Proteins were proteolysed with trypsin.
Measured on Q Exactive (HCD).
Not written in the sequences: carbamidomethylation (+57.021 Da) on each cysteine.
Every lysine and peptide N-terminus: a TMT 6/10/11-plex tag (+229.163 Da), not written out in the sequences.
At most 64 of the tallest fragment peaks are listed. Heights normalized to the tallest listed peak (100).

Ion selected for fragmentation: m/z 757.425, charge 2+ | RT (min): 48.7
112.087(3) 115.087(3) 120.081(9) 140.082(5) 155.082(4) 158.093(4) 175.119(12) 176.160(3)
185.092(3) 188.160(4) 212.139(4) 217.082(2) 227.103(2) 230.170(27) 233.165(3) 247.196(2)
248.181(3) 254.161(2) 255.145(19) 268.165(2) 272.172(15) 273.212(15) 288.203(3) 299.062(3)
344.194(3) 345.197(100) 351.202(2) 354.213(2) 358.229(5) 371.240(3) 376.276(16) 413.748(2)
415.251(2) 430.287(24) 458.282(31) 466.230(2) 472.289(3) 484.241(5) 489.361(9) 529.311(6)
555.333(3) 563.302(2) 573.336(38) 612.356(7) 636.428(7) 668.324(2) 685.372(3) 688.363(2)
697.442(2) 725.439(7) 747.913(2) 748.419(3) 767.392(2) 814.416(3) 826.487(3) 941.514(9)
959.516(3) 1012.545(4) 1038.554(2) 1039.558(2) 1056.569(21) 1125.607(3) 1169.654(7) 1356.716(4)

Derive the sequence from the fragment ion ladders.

The precursor at m/z 757.425, charge 2+, has a neutral mass of 1512.835 Da.

From a start of water plus a proton (19.018), the y ions read from the C-terminal end:
y1 175.119: +156.101 = R
y2 272.172: +97.053 = P
y3 371.240: +99.068 = V
y4 472.289: +101.049 = T
y5 573.336: +101.047 = T
y6 688.363: +115.027 = D
y? 959.516: +271.153 = a gap of unknown composition
y? 1056.569: +97.053 = P
y? 1169.654: +113.085 = L/I
Gap from the last y ion to MH+: 344.19 = D with the terminal +229.16

b fragments, read from the N-terminus, starting with one proton (1.007):
b1 345.197: +344.190 = D with the terminal +229.16
b2 458.282: +113.085 = L/I
b3 555.333: +97.051 = P
b4 612.356: +57.023 = G
b5 725.439: +113.083 = L/I
b6 826.487: +101.048 = T
b7 941.514: +115.027 = D

DIPGLTDTTVPR is the matched peptide, and its calculated mass is 1512.835 Da. Note that the steps do not separate L from I.

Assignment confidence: 99%
Matched peaks: 112.087 is Imm-R-NH3, 155.082 is int(PG), 158.093 is y1-NH3, 175.119 is y1, 217.082 is int(TD), 230.170 is intact tag, 254.161 is y2-H2O, 255.145 is y2-NH3, 268.165 is int(IPG), 272.172 is y2, 345.197 is b1, 354.213 is y3-NH3, 371.240 is y3, 430.287 is a2, 458.282 is b2, 472.289 is y4, 484.241 is int(PGLTD), 555.333 is b3, 573.336 is y5, 612.356 is b4, 688.363 is y6, 697.442 is a5, 725.439 is b5, 748.419 is prec-H2O²⁺, 826.487 is b6, 941.514 is b7, 959.516 is y9, 1038.554 is y10-H2O, 1039.558 is y10-H2O M+1, 1056.569 is y10, 1125.607 is b9-H2O, 1169.654 is y11